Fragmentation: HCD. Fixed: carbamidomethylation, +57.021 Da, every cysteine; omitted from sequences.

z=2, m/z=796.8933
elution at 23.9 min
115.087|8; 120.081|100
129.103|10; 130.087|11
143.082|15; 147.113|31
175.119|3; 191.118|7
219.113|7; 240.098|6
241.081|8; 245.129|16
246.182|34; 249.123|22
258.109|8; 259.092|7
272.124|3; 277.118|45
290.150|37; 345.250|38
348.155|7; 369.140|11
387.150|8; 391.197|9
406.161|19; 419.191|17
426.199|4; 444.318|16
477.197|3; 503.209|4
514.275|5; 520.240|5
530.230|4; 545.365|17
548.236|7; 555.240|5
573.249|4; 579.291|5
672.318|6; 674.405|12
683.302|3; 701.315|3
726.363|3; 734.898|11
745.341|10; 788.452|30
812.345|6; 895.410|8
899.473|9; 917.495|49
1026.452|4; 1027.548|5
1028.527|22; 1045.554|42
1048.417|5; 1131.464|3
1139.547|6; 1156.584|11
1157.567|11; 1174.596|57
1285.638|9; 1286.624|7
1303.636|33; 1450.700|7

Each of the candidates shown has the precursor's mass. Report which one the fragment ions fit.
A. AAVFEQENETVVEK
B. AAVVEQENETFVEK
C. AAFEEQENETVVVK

Candidate C: AAFEEQENETVVVK. Totals of matched b and y ions: 3 for A, 3 for B and 17 for C.

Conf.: 99%
Fragment assignments: 147.113 is y1, 246.182 is y2, 345.250 is y3, 444.318 is y4, 545.365 is y5, 674.405 is y6, 788.452 is y7, 917.495 is y8, 1045.554 is y9, 1174.596 is y10, 1303.636 is y11, 1450.700 is y12, 143.082 is b2, 290.150 is b3, 419.191 is b4, 548.236 is b5, 1048.417 is b9, 129.103 is y1-H2O, 130.087 is y1-NH3, 1027.548 is y9-H2O, 1028.527 is y9-NH3, 514.275 is y9-H2O^2, 1156.584 is y10-H2O, 1157.567 is y10-NH3, 579.291 is y10-NH3^2, 1285.638 is y11-H2O, 530.230 is b5-H2O, 1131.464 is b10-H2O, 115.087 is a2, 391.197 is a4, 520.240 is a5, 191.118 is internal AF-CO, 219.113 is internal AF, 240.098 is internal EQ-H2O, 241.081 is internal EE-H2O, 249.123 is internal FE-CO, 258.109 is internal EQ, 259.092 is internal EE, 277.118 is internal FE, 348.155 is internal AFE, 369.140 is internal EEQ-H2O, 387.150 is internal EEQ, 406.161 is internal FEE, 477.197 is internal AFEE, 120.081 is F immonium